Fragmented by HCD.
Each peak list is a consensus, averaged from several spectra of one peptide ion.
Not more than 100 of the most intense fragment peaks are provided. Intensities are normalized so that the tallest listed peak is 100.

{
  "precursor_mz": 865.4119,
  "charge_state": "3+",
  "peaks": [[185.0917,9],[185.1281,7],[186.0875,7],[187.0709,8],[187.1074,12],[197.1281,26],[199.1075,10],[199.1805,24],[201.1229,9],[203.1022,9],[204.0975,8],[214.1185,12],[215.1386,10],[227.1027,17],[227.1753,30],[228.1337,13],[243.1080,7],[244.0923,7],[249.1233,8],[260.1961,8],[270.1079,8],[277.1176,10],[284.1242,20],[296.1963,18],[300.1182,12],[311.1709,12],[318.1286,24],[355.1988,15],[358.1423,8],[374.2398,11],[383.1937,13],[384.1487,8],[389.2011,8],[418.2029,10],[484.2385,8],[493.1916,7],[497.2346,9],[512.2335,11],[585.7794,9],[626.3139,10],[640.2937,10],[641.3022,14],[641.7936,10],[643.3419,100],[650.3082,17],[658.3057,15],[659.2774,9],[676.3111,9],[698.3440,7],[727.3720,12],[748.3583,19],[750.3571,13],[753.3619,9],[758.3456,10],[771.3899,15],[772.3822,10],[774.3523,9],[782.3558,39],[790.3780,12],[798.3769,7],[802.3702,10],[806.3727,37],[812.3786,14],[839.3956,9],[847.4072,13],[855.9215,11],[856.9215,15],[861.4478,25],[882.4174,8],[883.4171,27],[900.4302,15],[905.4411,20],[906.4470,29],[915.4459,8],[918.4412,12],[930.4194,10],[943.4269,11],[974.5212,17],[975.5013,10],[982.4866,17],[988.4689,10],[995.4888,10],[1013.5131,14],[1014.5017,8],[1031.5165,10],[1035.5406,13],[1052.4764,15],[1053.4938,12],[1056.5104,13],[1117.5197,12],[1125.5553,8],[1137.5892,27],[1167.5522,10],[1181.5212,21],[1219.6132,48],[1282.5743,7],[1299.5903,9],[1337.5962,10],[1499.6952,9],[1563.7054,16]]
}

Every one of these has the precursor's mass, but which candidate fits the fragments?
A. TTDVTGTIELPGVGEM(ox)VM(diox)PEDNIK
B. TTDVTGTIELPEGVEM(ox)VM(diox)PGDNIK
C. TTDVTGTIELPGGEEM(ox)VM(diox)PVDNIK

Chosen: B (TTDVTGTIELPEGVEM(ox)VM(diox)PGDNIK). Matched b and y ion counts: 9 for A, 15 for B and 9 for C.

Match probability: 0.99
Ions assigned: 260.20 (y2 +IK); 374.24 (y3 +N); 643.34 (y6 +PGD); 806.37 (y7 +M(diox)); 905.44 (y8 +V); 1052.48 (y9 +M(ox)); 1181.52 (y10 +E); 1337.60 (y12 +GV); 1563.71 (y14 +PE); 782.36 (y14^2); 203.10 (b2 +TT); 318.13 (b3 +D); 676.31 (b7); 918.44 (b9 +IE); 1031.52 (b10 +L); 626.31 (y6-NH3); 988.47 (y9-CH4SO); 1117.52 (y10-CH4SO); 1499.70 (y14-CH4SO); 750.36 (y14-CH4SO^2); 185.09 (b2-H2O); 300.12 (b3-H2O); 658.31 (b7-H2O); 771.39 (b8-H2O); 900.43 (b9-H2O); 1013.51 (b10-H2O); 270.11 (internal-PGD); 284.12 (internal-PEG); 383.19 (internal-PEGV); 384.15 (internal-PGDN); 497.23 (internal-PGDNI); 512.23 (internal-PEGVE); 659.28 (internal-PEGVEM(ox)); 772.38 (b8-H2O 13C); 1014.50 (b10-H2O 13C); 1053.49 (y9 13C)